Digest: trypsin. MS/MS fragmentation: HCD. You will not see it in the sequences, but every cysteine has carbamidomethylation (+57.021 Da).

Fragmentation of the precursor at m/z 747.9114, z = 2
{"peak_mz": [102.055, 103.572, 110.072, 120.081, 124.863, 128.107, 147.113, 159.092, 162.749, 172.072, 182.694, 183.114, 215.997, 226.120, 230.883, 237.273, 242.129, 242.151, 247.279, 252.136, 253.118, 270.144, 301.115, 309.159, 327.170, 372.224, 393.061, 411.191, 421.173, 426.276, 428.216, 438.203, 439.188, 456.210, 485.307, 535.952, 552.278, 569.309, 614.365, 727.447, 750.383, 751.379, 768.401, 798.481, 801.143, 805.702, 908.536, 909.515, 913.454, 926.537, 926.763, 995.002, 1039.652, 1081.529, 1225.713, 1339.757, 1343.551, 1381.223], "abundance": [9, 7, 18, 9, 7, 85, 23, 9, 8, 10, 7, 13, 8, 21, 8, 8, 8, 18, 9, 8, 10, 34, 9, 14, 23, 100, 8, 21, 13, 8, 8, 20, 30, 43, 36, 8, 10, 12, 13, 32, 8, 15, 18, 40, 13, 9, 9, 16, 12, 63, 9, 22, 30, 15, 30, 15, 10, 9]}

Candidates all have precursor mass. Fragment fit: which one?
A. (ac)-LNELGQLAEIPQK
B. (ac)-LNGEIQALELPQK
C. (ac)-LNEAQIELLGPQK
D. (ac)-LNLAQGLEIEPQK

Option B, (ac)-LNGEIQALELPQK.

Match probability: 0.99
Assignments:
102.055,E immonium
128.107,a1
147.113,y1
172.072,NG internal
226.120,PQ internal
242.151,a2
252.136,b2-H2O
253.118,b2-NH3
270.144,b2
301.115,NGE internal
309.159,b3-H2O
327.170,b3
372.224,y3
426.276,IQAL internal
428.216,a4
438.203,b4-H2O
439.188,b4-NH3
456.210,b4
485.307,y4
727.447,y6
750.383,b7-H2O
768.401,b7
798.481,y7
908.536,y8-H2O
909.515,y8-NH3
926.537,y8